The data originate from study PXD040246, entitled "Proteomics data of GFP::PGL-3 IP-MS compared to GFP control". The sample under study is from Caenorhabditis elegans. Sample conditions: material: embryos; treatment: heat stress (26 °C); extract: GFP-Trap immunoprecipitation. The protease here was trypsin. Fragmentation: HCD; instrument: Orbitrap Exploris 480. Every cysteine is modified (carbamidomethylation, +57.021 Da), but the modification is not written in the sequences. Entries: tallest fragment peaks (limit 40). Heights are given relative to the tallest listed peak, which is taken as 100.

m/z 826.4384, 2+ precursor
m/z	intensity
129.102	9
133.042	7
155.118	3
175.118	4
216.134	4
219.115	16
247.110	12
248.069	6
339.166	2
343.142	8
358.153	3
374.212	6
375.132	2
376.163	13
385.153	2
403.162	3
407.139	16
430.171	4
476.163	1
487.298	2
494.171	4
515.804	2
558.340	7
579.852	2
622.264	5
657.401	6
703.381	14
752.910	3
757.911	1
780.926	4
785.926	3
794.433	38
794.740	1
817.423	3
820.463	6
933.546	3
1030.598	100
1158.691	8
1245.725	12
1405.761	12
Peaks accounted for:
| m/z | ion |
|---|---|
| 175.118 | y1 +R |
| 374.212 | y3 +AQ |
| 487.298 | y4 +I |
| 657.401 | y6 +VA |
| 820.463 | y7 +Y |
| 933.546 | y8 +L |
| 1030.598 | y9 +P |
| 515.804 | y9 2+ |
| 1158.691 | y10 +K |
| 579.852 | y10 2+ |
| 1245.725 | y11 +S |
| 1405.761 | y12 +C |
| 703.381 | y12 2+ |
| 752.910 | y13 2+ +V |
| 247.110 | b2 +M[Oxidation]V |
| 407.139 | b3 +C |
| 494.171 | b4 +S |
| 622.264 | b5 +K |
| 343.142 | b3-CH4SO |
| 430.171 | b4-CH4SO |
| 476.163 | b4-H2O |
| 219.115 | a2 |
| 794.433 | precursor-CH4SO 2+ |
| 817.423 | precursor-H2O 2+ |
| 216.134 | int. SK |
| 248.069 | int. CS |
| 358.153 | int. CSK-H2O |
| 376.163 | int. CSK |
| 133.042 | immonium C(cam) |
Proposed peptides:
* M[Oxidation]VCSKPLYVAIAQR | 0.99
Molecular formula: C72H122N20O20S2; Calculated monoisotopic mass: 1650.8586 Da; Precursor error: +2.2 ppm; Backbone bonds with an ion: 11 of 13; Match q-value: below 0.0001; Observed mass: 1650.862 Da